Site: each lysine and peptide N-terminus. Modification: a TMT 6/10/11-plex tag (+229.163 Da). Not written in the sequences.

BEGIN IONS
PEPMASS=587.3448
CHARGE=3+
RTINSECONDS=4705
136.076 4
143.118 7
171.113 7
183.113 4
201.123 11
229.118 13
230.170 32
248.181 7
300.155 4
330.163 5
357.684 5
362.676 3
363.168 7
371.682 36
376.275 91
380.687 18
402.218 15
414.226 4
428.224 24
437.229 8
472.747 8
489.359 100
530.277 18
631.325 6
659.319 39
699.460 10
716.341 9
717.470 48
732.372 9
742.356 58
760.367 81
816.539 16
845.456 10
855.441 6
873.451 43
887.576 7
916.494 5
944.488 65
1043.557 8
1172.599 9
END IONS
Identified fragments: 143.118 [int AV-28] | 171.113 [int AV] | 201.123 [int VE-28] | 229.118 [int VE] | 230.170 [cleaved tag] | 300.155 [int AVE] | 376.275 [y(1)] | 402.218 [b(2)] | 489.359 [y(2)] | 530.277 [b(3)] | 631.325 [a(4)] | 659.319 [b(4)] | 699.460 [y(4)-18] | 717.470 [y(4)] | 732.372 [a(5)] | 742.356 [b(5)-18] | 760.367 [b(5)] | 816.539 [y(5)] | 845.456 [a(6)] | 855.441 [b(6)-18] | 873.451 [b(6)] | 887.576 [y(6)] | 916.494 [a(7)] | 944.488 [b(7)] | 1043.557 [b(8)] | 1172.599 [b(9)]
Likeliest peptide: GDQETLAVEVIK
ID confidence: 0.99
Modified residues: only the fixed ones
Elemental formula: C72[13C]8H136N16[15N]2O25
Theoretical neutral mass: 1759.0133 Da
Precursor error: -0.4 ppm
Intensity explained: 84%
Cleavages seen: 10 of 11
Measured neutral mass: 1759.013 Da
Order taken from the database: G1-D2

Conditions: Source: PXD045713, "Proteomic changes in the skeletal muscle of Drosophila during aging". Material from Drosophila melanogaster was analysed. Conditions of this sample: run type: fraction series; strain: w1118; material: thorax (skeletal muscle), male; mixed conditions: age 1 week and 8 weeks; fraction: 7. The protease here was trypsin. Peptides were fragmented with HCD and the spectra were recorded on Orbitrap Fusion.